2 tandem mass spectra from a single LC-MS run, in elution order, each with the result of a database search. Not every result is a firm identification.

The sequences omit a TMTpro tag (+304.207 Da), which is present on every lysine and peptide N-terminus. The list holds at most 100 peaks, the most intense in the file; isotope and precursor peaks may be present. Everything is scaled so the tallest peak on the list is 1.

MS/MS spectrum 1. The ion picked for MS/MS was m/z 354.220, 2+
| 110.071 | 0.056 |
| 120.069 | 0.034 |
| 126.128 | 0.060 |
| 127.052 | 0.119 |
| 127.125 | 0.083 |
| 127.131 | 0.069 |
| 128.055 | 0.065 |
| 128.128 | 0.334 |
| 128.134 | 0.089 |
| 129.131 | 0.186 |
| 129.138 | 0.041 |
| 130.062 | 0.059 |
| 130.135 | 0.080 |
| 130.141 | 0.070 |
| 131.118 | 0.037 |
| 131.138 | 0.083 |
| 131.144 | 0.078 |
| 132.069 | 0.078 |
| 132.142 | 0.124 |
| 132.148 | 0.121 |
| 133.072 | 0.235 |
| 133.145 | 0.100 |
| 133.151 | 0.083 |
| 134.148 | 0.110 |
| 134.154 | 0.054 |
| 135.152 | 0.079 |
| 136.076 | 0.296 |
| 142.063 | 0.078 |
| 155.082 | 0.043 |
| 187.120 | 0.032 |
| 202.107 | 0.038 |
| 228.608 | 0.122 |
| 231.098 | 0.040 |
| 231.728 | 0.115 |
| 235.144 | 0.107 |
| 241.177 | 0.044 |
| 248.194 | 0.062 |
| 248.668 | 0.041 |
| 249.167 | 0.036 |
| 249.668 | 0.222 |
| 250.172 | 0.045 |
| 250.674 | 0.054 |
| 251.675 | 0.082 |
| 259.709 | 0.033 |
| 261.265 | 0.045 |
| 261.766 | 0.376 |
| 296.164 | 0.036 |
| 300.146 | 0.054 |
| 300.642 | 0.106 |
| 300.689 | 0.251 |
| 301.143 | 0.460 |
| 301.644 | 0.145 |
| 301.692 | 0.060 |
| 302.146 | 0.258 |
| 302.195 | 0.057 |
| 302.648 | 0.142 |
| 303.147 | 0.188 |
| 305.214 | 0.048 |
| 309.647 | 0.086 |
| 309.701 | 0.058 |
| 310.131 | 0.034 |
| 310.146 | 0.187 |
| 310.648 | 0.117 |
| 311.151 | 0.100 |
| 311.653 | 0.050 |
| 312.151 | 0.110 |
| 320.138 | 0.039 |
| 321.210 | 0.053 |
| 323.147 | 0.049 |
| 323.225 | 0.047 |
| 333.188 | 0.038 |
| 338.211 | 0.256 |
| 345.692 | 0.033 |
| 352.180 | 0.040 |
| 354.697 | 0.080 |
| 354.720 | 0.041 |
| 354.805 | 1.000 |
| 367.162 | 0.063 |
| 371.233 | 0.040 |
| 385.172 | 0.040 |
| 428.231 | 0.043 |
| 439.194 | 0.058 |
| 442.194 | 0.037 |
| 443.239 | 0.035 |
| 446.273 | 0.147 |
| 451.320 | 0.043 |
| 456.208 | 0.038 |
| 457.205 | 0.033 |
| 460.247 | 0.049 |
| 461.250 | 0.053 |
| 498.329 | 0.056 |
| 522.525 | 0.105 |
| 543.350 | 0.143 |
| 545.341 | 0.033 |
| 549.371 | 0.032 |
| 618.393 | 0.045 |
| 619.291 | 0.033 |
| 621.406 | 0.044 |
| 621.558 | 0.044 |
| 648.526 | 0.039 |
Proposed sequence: no peptide assigned

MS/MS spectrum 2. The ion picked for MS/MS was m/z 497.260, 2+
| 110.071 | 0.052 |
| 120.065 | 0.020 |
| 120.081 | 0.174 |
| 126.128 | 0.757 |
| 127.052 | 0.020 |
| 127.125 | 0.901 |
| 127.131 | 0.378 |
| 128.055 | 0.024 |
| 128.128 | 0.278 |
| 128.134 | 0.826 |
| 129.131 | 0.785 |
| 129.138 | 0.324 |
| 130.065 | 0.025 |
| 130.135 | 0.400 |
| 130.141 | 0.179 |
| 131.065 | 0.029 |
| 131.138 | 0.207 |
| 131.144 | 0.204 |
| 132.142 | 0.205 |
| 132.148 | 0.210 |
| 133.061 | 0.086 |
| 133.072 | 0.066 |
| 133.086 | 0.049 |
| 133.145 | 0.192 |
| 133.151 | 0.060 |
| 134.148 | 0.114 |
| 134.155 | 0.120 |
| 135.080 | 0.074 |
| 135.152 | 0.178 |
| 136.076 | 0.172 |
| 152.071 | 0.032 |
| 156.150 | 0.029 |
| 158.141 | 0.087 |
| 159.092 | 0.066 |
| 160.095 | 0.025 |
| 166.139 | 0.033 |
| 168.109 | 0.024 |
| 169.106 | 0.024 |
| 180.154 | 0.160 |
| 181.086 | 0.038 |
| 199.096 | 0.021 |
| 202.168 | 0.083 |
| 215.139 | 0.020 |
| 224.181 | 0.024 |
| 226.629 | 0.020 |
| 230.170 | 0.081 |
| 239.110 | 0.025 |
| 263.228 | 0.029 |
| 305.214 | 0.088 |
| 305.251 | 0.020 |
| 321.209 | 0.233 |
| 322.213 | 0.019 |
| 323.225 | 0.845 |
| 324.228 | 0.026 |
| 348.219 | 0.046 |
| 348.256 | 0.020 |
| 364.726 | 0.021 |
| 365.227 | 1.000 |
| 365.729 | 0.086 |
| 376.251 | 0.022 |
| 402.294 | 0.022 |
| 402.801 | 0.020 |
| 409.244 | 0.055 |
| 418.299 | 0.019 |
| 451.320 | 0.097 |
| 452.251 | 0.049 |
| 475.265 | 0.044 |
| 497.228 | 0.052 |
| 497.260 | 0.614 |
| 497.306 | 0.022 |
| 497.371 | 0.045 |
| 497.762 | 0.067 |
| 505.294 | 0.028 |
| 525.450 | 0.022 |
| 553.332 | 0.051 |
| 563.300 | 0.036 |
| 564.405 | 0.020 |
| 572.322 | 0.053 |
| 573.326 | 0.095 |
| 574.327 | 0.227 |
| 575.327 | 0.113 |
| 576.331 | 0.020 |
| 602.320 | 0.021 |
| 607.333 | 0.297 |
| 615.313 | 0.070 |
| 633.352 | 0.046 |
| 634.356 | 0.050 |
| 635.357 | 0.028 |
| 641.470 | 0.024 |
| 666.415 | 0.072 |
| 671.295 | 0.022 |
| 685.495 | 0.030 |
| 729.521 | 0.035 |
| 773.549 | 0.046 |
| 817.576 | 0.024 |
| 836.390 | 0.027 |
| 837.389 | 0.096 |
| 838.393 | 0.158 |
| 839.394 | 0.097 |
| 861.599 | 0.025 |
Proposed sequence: unassigned

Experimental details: Sample species: Mus musculus. The sample: extract: streptavidin-enriched biotinylated proteins; fraction: fraction 4. The peptides come from proteins digested with trypsin. Fragmented by HCD.